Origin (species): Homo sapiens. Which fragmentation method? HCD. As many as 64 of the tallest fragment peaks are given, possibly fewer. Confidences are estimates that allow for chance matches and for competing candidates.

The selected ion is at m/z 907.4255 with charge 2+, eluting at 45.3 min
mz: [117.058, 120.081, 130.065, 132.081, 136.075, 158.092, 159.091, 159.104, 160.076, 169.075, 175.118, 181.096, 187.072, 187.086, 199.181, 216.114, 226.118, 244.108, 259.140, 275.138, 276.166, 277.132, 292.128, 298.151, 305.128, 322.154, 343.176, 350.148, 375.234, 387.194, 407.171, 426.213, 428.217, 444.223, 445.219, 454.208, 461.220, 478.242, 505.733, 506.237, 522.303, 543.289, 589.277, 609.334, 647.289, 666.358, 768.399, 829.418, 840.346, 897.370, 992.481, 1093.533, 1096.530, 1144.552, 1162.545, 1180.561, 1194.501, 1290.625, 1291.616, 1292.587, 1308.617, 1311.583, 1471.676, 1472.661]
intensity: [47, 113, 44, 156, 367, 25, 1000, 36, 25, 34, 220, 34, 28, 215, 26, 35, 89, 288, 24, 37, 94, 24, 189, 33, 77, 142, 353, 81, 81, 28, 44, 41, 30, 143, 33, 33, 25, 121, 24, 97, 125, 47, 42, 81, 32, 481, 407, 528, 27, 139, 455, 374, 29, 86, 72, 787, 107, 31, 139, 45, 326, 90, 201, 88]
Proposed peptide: VGWYQSTYYGSFVTR 99%
Modifications: none; Formula: C86H116N20O24; Calculated mass: 1812.8471 Da; Mass error: -5.9 ppm; Share of listed intensity explained: 72%; Backbone bonds with an ion: 12 of 14; From protein: Eukaryotic translation initiation factor 3 subunit H (EIF3H, O15372); Protein positions: 117-131; Species: Homo sapiens; Precursor neutral mass: 1812.836 Da
Ion assignments: {"immonium W": 159.091, "y10": 1180.561, "y7": 829.418, "y6": 666.358, "y8": 992.481, "y9": 1093.533, "immonium Y": 136.075, "b3": 343.176, "y11": 1308.617, "int. GW": 244.108, "y1": 175.118, "y12": 1471.676, "int. YQ": 292.128, "int. WY-CO": 322.154, "y4": 522.303, "a4": 478.242, "immonium F": 120.081, "b4": 506.237, "y2": 276.166, "y3": 375.234, "y5": 609.334, "int. WY": 350.148, "y10-H2O": 1162.545, "int. GWY": 407.171, "int. GW-CO": 216.114, "y1-NH3": 158.092, "y2-NH3": 259.140}